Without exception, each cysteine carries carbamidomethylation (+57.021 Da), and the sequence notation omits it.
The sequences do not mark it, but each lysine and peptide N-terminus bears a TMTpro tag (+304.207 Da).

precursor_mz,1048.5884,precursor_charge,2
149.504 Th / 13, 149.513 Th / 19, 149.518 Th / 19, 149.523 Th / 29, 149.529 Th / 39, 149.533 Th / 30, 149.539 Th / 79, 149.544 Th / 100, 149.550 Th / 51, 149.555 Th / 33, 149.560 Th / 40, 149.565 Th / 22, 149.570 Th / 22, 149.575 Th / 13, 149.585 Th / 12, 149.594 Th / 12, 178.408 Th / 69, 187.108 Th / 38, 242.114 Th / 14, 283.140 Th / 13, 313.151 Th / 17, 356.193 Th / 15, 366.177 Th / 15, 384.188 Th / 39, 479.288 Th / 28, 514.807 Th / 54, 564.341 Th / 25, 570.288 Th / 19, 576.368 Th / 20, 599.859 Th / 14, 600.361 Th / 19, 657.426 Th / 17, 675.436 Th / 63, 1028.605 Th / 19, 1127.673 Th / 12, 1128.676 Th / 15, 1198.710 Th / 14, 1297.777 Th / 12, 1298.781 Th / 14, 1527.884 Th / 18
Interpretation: LASVPAGGAVAVSAAPGSAAPA
Estimated confidence: strong
Calculated monoisotopic mass: 2095.1598 Da; Precursor mass error: +1.2 ppm; Intensity explained: 22%; Cleavages seen: 8 of 21; From protein: Large ribosomal subunit protein P2 (RPLP2, P05387); Position in protein: 62-83; Organism: Homo sapiens; Measured neutral mass: 2095.162 Da; Termini: one end was not made by the enzyme
Fragment assignments:
y2 187.108
y7 570.288
b3 576.368
b4-H2O 657.426
b4 675.436
b9 1028.605
b10 1127.673
b10 13C 1128.676
b11 1198.710
b12 1297.777
b12 13C 1298.781

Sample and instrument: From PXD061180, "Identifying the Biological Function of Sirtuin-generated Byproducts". Organism(s): Homo sapiens. Sample conditions: strain: HCT116; material: cell lysate; extract: soluble fraction after 48-58 °C heat gradient; multiplexed treatments: water control, O-acetyl-ADP-ribose, ADP-ribose, nicotinamide, NAD, AMP (1 mM each). The proteins had been digested by trypsin. These are HCD spectra acquired on Orbitrap Fusion Lumos.